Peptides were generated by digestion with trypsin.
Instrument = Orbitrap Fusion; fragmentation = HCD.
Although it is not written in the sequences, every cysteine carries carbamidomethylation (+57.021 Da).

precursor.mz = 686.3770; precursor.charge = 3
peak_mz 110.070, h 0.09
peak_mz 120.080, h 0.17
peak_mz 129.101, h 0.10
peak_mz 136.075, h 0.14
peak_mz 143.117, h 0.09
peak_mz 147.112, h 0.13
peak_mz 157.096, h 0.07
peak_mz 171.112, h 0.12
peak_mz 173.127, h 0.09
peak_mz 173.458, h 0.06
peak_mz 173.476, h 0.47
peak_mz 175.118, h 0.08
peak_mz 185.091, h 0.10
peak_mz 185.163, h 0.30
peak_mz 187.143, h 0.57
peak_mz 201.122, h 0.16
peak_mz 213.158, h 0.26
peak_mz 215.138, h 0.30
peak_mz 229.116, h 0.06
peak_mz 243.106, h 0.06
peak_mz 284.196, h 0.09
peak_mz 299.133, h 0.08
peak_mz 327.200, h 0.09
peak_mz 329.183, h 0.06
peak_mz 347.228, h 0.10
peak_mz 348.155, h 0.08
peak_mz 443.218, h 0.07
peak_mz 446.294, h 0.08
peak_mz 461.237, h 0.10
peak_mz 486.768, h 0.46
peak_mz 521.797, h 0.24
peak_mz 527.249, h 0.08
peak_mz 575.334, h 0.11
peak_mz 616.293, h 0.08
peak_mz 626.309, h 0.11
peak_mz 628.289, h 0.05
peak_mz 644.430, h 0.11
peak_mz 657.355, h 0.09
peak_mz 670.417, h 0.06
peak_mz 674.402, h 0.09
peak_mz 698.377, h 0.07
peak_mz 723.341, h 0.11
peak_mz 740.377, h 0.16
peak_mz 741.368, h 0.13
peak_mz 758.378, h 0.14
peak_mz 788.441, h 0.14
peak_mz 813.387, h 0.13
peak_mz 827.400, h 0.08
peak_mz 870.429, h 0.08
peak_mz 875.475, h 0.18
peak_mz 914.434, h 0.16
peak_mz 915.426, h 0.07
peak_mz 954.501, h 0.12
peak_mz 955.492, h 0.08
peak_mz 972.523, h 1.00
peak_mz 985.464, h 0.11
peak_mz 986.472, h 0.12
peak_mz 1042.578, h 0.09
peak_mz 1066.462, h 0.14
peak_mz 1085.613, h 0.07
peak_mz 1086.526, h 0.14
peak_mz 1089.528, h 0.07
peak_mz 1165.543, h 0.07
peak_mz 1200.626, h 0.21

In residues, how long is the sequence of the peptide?
Residues: 19.

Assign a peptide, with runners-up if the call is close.
TILSNQTVDIPSNVEVSLK
Match confidence: almost certain, 99%

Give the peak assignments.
{"y9": 972.523, "a2": 187.143, "y9++": 486.768, "b2": 215.138, "y11": 1200.626, "y8": 875.475, "internal-LS": 201.122, "y7": 788.441, "b7-NH3": 741.368, "y1": 147.112, "internal-PSNVEV": 626.309, "y5": 575.334, "y1-H2O": 129.101, "internal-PS": 185.091, "y3": 347.228, "b6": 657.355, "y6": 674.402, "internal-LS-CO": 173.127, "internal-PSN": 299.133, "y4": 446.294, "y9-NH3": 955.492, "y10": 1085.613, "internal-LSNQ": 443.218, "internal-PS-CO": 157.096, "internal-NQ": 243.106, "internal-DI": 229.116}

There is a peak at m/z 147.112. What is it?
Ion: y1. m/z: 147.112. Corresponds to the last residue (K), charge 1+.

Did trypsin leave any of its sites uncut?
Missed sites: 0.